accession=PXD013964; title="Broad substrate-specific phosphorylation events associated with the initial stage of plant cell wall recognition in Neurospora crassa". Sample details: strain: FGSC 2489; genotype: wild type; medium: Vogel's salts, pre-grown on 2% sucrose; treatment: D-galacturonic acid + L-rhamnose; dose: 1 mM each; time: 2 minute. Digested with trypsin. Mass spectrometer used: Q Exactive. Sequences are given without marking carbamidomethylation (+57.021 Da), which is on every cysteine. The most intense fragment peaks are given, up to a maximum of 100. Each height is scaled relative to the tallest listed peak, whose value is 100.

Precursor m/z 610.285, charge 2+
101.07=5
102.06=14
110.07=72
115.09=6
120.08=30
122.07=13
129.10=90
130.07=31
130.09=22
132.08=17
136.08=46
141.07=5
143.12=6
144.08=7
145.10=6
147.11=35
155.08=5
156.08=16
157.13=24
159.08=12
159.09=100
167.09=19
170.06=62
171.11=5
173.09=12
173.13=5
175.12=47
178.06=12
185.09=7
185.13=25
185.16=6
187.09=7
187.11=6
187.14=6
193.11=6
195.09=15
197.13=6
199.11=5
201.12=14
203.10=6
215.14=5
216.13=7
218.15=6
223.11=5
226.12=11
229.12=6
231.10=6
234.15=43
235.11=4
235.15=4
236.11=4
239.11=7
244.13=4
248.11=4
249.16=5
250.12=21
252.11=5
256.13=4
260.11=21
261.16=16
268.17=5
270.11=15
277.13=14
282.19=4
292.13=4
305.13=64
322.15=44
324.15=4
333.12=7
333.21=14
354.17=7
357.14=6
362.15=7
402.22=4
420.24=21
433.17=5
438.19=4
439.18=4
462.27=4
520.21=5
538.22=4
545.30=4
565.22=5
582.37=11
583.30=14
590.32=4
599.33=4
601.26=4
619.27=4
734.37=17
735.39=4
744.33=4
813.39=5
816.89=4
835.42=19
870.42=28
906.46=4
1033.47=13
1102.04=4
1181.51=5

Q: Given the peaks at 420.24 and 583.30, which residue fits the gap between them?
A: The gap comes to 163.06. The residue that fits is tyrosine (Y), residue mass 163.06.

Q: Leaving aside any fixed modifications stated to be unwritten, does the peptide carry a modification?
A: No, none.

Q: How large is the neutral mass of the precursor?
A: 1218.555 Da, i.e. (m/z − 1.00728) × 2.

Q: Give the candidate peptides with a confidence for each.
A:
* WYGTEYSVSK (prob. 0.99)

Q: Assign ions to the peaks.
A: 102.06 imm E, 129.10 y1-H2O, 130.09 y1-NH3, 136.08 imm Y, 147.11 y1, 159.09 imm W, 216.13 y2-H2O, 234.15 y2, 322.15 a2, 333.21 y3, 420.24 y4, 583.30 y5, 813.39 y7, 870.42 y8, 1033.47 y9